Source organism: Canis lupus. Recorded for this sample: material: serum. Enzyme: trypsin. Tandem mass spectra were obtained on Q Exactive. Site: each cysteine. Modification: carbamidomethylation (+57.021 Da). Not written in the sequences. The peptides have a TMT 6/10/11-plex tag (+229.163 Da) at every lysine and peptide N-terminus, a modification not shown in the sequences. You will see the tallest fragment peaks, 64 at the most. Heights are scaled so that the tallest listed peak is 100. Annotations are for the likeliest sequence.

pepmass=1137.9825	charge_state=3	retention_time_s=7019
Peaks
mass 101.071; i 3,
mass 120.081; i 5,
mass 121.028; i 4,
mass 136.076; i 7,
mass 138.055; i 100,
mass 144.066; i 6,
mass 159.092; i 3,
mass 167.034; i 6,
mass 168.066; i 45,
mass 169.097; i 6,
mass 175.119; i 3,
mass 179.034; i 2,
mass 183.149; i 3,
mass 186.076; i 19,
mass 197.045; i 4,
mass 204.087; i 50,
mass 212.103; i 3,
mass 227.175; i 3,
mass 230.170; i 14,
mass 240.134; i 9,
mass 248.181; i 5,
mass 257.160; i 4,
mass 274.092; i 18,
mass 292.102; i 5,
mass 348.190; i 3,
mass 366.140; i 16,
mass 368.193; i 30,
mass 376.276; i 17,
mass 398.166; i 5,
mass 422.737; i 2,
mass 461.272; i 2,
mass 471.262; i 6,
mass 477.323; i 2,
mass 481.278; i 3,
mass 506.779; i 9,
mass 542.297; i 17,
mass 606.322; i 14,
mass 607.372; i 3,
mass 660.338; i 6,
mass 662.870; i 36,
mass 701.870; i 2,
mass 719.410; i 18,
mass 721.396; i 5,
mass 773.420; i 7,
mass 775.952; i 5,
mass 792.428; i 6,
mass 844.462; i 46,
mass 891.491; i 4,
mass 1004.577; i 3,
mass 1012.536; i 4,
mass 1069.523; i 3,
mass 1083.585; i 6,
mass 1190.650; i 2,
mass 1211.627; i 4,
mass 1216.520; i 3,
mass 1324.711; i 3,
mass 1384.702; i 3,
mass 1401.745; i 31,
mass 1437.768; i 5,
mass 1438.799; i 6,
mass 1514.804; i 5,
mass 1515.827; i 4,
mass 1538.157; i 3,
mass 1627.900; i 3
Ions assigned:
* 376.276 = y1 +K
* 721.396 = y4 +DTE
* 792.428 = y5 +A
* 891.491 = y6 +V
* 1004.577 = y7 +I
* 1190.650 = y9 +GE
* 1401.745 = y11 +PN
* 1514.804 = y12 +L
* 1627.900 = y13 +I
* 660.338 = b4
* 773.420 = b5 +I
* 844.462 = b6 +A
* 1012.536 = b8 +PA
* 1083.585 = b9 +A
* 1211.627 = b10 +Q
* 1324.711 = b11 +L
* 1384.702 = y11-NH3
* 240.134 = int. APA
* 348.190 = int. IYA
* 368.193 = int. PAAQ
* 398.166 = int. PNGE
* 461.272 = int. LIYA
* 481.278 = int. PAAQL
* 101.071 = immonium Q
* 136.076 = immonium Y
* 230.170 = intact tag
Assignment: VESDIAPAAQLLIYAILPNGEIVADTEK
Chance of being right: 90%
Mods: only the fixed ones; Calculated monoisotopic mass: 3410.8954 Da; Mass error: +8.9 ppm; Intensity explained: 34%; Bonds covered: 16 of 27; Order taken from the database: V1-D4, P7-A8, L12-A15, P18-N19, G20-E21, D25-E27